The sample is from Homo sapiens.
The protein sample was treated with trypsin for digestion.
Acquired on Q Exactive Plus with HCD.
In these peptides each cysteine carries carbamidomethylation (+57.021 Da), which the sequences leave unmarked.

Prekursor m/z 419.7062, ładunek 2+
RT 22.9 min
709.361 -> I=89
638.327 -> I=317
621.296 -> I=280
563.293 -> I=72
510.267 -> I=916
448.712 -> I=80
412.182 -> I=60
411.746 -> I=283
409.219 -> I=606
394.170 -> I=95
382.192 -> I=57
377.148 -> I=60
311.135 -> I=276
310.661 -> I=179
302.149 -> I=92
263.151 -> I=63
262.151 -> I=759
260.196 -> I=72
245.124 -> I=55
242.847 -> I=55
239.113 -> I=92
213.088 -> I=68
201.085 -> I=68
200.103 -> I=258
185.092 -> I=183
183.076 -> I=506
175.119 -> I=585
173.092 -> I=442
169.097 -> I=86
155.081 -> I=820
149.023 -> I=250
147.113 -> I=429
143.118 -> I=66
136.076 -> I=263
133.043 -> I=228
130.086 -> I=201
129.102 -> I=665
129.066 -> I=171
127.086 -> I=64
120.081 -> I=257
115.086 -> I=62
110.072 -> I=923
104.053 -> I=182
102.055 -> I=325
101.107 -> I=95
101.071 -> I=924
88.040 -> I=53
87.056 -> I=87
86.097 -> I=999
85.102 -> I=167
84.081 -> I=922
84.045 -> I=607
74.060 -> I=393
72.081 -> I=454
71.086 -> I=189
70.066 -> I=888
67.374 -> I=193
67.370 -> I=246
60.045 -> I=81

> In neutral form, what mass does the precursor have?
837.398 Da. Working: subtract the proton mass 1.00728 from the m/z, then multiply by 2.

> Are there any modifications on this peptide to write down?
Modifications to report: none.

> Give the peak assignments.
y(1) (175.119) | y(2) (262.151) | y(3) (409.219) | y(4) (510.267) | y(5) (638.327) | y(6) (709.361) | b(2) (201.085) | y(2)-NH3 (245.124) | y(5)-NH3 (621.296) | y(5)-H2O++ (310.661) | b(2)-H2O (183.076) | b(3)-H2O (311.135) | b(4)-H2O (412.182) | a(1) (102.055) | a(2) (173.092) | immonium S (60.045) | immonium T (74.060) | immonium E-H2O (84.045) | immonium Q (101.071) | immonium F (120.081)

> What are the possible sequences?
1. EAQTFSR - 0.99

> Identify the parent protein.
Tyrosine-protein kinase BAZ1B (BAZ1B, Q9UIG0), residues 1158 to 1164.